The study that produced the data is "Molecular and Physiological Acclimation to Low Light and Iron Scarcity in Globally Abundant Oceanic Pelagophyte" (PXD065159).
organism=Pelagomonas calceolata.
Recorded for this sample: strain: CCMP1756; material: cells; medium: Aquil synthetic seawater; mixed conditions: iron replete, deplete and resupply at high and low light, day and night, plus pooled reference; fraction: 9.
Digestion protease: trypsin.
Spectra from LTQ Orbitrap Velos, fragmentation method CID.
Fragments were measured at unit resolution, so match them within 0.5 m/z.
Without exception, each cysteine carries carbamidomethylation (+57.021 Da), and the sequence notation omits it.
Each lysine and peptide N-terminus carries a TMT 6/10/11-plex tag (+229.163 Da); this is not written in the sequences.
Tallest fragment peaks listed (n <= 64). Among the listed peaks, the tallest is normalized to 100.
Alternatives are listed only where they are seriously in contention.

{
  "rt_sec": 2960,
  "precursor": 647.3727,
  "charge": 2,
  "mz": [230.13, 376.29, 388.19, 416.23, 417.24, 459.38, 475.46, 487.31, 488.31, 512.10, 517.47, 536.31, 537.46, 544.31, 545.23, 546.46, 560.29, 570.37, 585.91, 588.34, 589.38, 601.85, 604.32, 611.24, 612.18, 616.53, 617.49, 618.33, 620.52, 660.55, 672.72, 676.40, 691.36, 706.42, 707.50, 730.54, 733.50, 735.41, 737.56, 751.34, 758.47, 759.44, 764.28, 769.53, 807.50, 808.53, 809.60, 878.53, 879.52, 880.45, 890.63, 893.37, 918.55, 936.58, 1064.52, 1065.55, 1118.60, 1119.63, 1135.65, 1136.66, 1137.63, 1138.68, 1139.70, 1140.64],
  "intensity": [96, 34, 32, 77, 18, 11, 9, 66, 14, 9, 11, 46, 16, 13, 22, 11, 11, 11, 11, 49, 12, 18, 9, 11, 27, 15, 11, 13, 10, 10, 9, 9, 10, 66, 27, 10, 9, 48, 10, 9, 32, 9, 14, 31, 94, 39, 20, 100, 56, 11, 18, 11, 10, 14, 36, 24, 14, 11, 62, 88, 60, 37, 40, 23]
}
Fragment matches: 878.53 = y_6+ | 807.50 = y_5+ | 416.23 = b_1+ | 706.42 = y_4+ | 487.31 = b_2+ | 879.52 = y_6+ M+1 | 588.34 = b_3+ | 536.31 = y_2+ | 808.53 = y_5+ M+1 | 376.29 = y_1+ | 388.19 = a_1+ | 758.47 = b_5+ | 707.50 = y_4+ M+1 | 417.24 = b_1+ M+1 | 537.46 = y_2+ M+1 | 488.31 = b_2+ M+1 | 589.38 = b_3+ M+1 | 459.38 = a_2+ | 560.29 = a_3+ | 570.37 = b_3-H2O+ | 918.55 = b_6+ | 759.44 = b_5+ M+1
Candidates:
#1 WATGLCK - confident
Modifications: only the fixed ones; Monoisotopic mass: 1292.7317 Da; Bonds covered: 5 of 6